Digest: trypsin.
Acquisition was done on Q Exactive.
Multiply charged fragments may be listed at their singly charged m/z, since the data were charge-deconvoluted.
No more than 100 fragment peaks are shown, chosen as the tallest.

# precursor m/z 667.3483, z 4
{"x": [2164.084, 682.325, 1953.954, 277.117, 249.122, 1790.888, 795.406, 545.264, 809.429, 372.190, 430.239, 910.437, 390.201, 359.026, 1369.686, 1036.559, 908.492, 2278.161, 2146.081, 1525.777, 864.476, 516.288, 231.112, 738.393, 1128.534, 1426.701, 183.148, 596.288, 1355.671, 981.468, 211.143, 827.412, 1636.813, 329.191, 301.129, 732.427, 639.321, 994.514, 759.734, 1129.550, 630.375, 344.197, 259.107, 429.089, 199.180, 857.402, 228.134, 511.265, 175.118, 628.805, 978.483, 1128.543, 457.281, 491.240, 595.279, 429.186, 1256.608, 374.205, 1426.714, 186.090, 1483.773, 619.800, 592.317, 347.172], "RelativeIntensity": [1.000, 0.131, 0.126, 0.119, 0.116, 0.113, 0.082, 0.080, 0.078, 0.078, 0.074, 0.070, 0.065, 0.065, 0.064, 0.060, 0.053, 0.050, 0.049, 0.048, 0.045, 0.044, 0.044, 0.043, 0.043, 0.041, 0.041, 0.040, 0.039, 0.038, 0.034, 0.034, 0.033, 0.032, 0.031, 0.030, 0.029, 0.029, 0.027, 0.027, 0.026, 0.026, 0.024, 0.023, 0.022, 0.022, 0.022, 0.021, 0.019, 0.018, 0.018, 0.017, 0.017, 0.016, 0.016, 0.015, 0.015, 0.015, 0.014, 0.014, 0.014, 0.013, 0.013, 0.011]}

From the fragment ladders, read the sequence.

A precursor at m/z 667.3483 with charge 4+ means a neutral mass of 2665.364 Da.

Starting from water plus a proton (19.018), the y series reads from the C-terminus:
y1 175.118: +156.100 = R
y3 329.191: +154.073 = perhaps G + P (order unknown)
y4 430.239: +101.048 = T
y5 545.264: +115.025 = D
y6 682.325: +137.061 = H
y7 795.406: +113.081 = L/I
y8 910.437: +115.031 = D
y9 981.468: +71.031 = A
y10 1128.543: +147.075 = F
y11 1256.608: +128.065 = Q
y12 1355.671: +99.063 = V
y13 1426.701: +71.030 = A
y14 1525.777: +99.076 = V
y16 1790.888: +265.111 = perhaps H + Q (order unknown)
y17 1953.954: +163.066 = Y
y19 2164.084: +210.130 = perhaps L/I + P (order unknown)
From the final y ion to the whole peptide (MH+): 502.29 = residues left unassigned

Reading the b ions from the N-terminus, with a proton (1.007) as the start:
b2 277.117: +276.110 = perhaps E + F (order unknown)
b3 390.201: +113.084 = L/I

Given the precursor mass, the b ion at 390.201 and the y ion at 2164.084 break bonds that are 113.09 apart: L/I

Putting the steps together: [276.110 Da]LL[210.130 Da]Y[265.111 Da]VAVQFADLHDT[154.073 Da]R. This is not a full sequence. Leu and Ile weigh the same, so both are written L.

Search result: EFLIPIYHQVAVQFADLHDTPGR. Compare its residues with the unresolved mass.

EF weighs 276.111, for the gap of 276.110.
PI weighs 210.137, for the gap of 210.130.
HQ weighs 265.117, for the gap of 265.111.
PG weighs 154.074, for the gap of 154.073.
The whole peptide comes to 2665.365 Da, against 2665.364 measured.

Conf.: 99%
Fragment ions:
175.118 y1
329.191 y3
430.239 y4
545.264 y5
682.325 y6
795.406 y7
910.437 y8
981.468 y9
491.240 y9++
1128.543 y10
1256.608 y11
628.805 y11++
1355.671 y12
1426.701 y13
1525.777 y14
827.412 y15++
1790.888 y16
1953.954 y17
2164.084 y19
759.734 y20+++
277.117 b2
390.201 b3
619.800 y11-H2O++
1636.813 y15-NH3
2146.081 y19-H2O
259.107 b2-H2O
372.190 b3-H2O
249.122 a2
183.148 internal IP-CO
211.143 internal IP
228.134 internal QV
301.129 internal YH
347.172 internal QFA
374.205 internal PIY
429.186 internal YHQ
511.265 internal PIYH
639.321 internal PIYHQ
738.393 internal PIYHQV